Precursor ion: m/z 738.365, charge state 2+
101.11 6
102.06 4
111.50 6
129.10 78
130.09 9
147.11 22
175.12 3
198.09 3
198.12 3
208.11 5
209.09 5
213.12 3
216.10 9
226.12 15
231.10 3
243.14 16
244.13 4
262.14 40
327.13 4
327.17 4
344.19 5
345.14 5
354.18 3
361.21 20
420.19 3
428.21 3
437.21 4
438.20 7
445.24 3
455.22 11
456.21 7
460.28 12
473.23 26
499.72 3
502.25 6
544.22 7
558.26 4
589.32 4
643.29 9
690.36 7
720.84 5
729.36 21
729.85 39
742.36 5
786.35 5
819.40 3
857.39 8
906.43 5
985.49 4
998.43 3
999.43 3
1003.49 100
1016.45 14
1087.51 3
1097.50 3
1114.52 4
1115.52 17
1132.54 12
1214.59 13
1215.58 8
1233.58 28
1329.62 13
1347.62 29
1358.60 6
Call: KNTEPSETEVVDK [very strong, 99%]
Intensity explained: 89%; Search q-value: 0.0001; Organism: Marchantia polymorpha; Measured neutral mass: 1474.715 Da
Labelled peaks: 147.11 [y1], 262.14 [y2], 361.21 [y3], 460.28 [y4], 589.32 [y5], 690.36 [y6], 819.40 [y7], 906.43 [y8], 1003.49 [y9], 502.25 [y9^2+], 1132.54 [y10], 1233.58 [y11], 1347.62 [y12], 243.14 [b2], 344.19 [b3], 473.23 [b4], 1016.45 [b9], 1115.52 [b10], 558.26 [b10^2+], 1214.59 [b11], 1329.62 [b12], 129.10 [y1-H2O], 130.09 [y1-NH3], 244.13 [y2-H2O], 985.49 [y9-H2O], 1114.52 [y10-H2O], 1215.58 [y11-H2O], 226.12 [b2-NH3], 327.17 [b3-NH3], 455.22 [b4-H2O], 456.21 [b4-NH3], 999.43 [b9-NH3], 499.72 [b9-H2O^2+], 101.11 [a1], 445.24 [a4], 729.36 [precursor-H2O^2+], 729.85 [precursor-NH3^2+], 198.09 [internal NT-H2O], 216.10 [internal NT], 231.10 [internal TE], 327.13 [internal NTE-H2O], 345.14 [internal NTE], 544.22 [internal PSETE], 643.29 [internal PSETEV], 102.06 [E immonium]

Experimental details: The material is from Marchantia polymorpha. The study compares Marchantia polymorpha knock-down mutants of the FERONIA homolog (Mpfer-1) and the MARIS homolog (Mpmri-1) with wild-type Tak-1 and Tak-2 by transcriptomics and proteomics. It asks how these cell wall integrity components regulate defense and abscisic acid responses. Sample conditions: run type: fraction series; material: thallus with rhizoids; pooled conditions: Tak-1, Tak-2, Mpfer-1, Mpmri-1; extract: strong cation exchange fractionation; fraction: SCX fraction 5. Digested with trypsin. The mass spectrometer used was Q Exactive Plus, with HCD as the fragmentation method.